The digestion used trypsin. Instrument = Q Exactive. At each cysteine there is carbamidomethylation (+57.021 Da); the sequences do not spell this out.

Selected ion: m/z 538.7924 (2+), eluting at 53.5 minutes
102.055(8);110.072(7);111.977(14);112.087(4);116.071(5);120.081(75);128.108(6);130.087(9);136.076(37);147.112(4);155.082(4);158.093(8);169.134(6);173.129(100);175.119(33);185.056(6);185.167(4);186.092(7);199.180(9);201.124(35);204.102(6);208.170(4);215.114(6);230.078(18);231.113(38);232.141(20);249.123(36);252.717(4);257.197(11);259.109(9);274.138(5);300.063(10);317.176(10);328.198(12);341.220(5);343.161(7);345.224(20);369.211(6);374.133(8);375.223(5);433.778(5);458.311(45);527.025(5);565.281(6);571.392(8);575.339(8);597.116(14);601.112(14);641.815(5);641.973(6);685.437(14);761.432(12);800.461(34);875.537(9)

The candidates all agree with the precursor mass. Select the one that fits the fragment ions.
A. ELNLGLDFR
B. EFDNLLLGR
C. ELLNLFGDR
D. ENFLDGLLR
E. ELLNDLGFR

B
The number of matched b and y ions is 1 for A, 7 for B, 1 for C, 2 for D and 1 for E.

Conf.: 99%
Peaks accounted for: [(102.055, "a_1"), (112.087, "immonium R-NH3"), (120.081, "immonium F"), (158.093, "y_1-NH3"), (175.119, "y_1"), (215.114, "y_2-NH3"), (230.078, "int. DN"), (232.141, "y_2"), (249.123, "a_2"), (259.109, "b_2-H2O"), (328.198, "y_3-NH3"), (341.220, "int. NLL"), (343.161, "int. DNL"), (345.224, "y_3"), (374.133, "b_3-H2O"), (458.311, "y_4"), (571.392, "y_5"), (685.437, "y_6"), (800.461, "y_7")]